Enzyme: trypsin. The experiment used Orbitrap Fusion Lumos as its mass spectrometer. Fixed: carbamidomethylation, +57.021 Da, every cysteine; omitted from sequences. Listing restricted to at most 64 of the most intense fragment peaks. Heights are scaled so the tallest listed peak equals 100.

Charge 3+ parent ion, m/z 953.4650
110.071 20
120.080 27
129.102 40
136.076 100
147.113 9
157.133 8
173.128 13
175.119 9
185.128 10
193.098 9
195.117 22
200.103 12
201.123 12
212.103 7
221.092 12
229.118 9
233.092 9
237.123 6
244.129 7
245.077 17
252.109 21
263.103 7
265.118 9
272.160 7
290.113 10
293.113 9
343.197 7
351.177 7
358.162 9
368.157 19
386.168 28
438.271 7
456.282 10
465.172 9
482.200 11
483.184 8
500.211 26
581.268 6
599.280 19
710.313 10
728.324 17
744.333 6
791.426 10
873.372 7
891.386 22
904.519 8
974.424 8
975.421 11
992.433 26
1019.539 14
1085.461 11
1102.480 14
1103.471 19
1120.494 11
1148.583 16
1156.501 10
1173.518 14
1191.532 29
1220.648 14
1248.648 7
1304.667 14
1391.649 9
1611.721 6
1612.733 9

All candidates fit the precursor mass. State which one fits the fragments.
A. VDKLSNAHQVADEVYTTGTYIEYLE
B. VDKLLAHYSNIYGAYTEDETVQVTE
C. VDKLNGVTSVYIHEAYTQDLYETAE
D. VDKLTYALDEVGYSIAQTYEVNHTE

The answer is D. How many b and y ions match? 3 for A, 2 for B, 2 for C and 17 for D.

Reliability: 99%
Ion assignments: y3 = 386.168, y4 = 500.211, y5 = 599.280, y6 = 728.324, y7 = 891.386, y8 = 992.433, y9 = 1120.494, y10 = 1191.532, y12 = 1391.649, y14 = 1611.721, b3 = 343.197, b4 = 456.282, b7 = 791.426, b8 = 904.519, b9 = 1019.539, b10 = 1148.583, b12 = 1304.667, y3-18 = 368.157, y4-18 = 482.200, y4-17 = 483.184, y5-18 = 581.268, y6-18 = 710.313, y7-18 = 873.372, y8-18 = 974.424, y8-17 = 975.421, y9-18 = 1102.480, y9-17 = 1103.471, y10-18 = 1173.518, b4-18 = 438.271, int. AL-28 = 157.133, int. SI-28 = 173.128, int. AL = 185.128, int. GY-28 = 193.098, int. AQ = 200.103, int. SI = 201.123, int. GY = 221.092, int. LD = 229.118, int. TY-28 = 237.123, int. DK = 244.129, int. DE = 245.077, int. NH = 252.109, int. TY = 265.118, int. SIA = 272.160, int. YE = 293.113, int. VNH = 351.177, int. LDE = 358.162, Imm-H = 110.071, Imm-Y = 136.076, y14 isotope = 1612.733